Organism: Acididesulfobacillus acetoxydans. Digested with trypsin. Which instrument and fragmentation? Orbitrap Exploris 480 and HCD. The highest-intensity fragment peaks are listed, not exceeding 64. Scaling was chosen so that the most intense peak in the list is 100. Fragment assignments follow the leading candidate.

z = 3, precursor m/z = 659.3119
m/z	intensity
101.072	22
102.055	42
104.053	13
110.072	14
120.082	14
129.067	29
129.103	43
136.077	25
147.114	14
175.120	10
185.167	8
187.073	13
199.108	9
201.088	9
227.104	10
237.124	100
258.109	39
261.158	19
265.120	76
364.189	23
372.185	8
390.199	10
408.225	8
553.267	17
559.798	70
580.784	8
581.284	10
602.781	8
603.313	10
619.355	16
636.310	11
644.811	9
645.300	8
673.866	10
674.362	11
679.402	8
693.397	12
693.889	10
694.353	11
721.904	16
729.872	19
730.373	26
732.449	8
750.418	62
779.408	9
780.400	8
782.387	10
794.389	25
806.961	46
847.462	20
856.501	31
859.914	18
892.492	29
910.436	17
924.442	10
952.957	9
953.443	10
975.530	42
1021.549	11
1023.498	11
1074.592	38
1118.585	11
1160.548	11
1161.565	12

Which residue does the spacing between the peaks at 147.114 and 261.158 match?
Observed 114.044, residue mass 114.043, matched to asparagine (N).

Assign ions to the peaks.
147.114 -> y1 +K; 261.158 -> y2 +N; 390.199 -> y3 +E; 553.267 -> y4 +Y; 910.436 -> y7 +EEV; 1023.498 -> y8 +L; 1160.548 -> y9 +H; 580.784 -> y9++; 644.811 -> y10++ +Q; 694.353 -> y11++ +V; 729.872 -> y12++ +A; 794.389 -> y13++ +E; 859.914 -> y14++ +M; 924.442 -> y15++ +E; 952.957 -> y16++ +G; 129.067 -> b2 +AG; 258.109 -> b3 +E; 129.103 -> y1-H2O; 372.185 -> y3-H2O; 636.310 -> y10-NH3++; 101.072 -> a2; 102.055 -> Imm-E; 104.053 -> Imm-M; 110.072 -> Imm-H; 136.077 -> Imm-Y; 581.284 -> y9++ isotope; 730.373 -> y12++ isotope

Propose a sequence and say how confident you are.
1. AGEMEAVQHLEEVYENK (confidence 0.99)

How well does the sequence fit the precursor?
Referenced to the computed m/z of 659.3070, the error is +7.4 ppm.